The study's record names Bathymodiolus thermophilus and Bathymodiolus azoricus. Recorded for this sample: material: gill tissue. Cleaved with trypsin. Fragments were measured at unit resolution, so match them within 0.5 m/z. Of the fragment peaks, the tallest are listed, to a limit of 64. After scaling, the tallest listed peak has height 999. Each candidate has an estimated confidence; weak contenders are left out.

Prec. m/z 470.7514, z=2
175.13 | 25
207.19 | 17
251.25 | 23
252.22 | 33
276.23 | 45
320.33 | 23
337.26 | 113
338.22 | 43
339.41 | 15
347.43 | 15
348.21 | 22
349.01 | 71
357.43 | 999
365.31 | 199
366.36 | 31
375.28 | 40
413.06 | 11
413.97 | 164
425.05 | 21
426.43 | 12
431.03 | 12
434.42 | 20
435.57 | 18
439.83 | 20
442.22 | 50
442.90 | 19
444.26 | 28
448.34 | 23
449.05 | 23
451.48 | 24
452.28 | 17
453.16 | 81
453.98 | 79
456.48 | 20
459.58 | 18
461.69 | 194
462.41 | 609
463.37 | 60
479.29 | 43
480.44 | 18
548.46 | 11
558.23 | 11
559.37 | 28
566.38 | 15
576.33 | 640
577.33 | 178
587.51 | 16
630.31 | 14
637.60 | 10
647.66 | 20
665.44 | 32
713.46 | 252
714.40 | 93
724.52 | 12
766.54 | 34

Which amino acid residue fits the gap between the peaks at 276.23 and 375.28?
The difference is 99.05, which corresponds to valine (V), residue mass 99.07.

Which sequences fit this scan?
GGIHNSVTR - 99%

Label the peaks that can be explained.
175.13 [y1], 276.23 [y2], 337.26 [a4], 357.43 [y6++], 365.31 [b4], 366.36 [b4 13C], 375.28 [y3], 413.97 [y7++], 444.26 [y4-H2O], 461.69 [precursor-H2O++], 479.29 [b5], 480.44 [b5 13C], 559.37 [y5-NH3], 576.33 [y5], 577.33 [y5 13C], 665.44 [b7], 713.46 [y6], 714.40 [y6 13C], 766.54 [b8]

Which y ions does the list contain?
y1, y2, y3, y5, y6 and y7.

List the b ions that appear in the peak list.
b4, b5, b7 and b8.

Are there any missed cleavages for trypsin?
None.

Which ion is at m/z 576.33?
The signal at m/z 576.33 is annotated y5: the last 5 residues (NSVTR), charge 1+.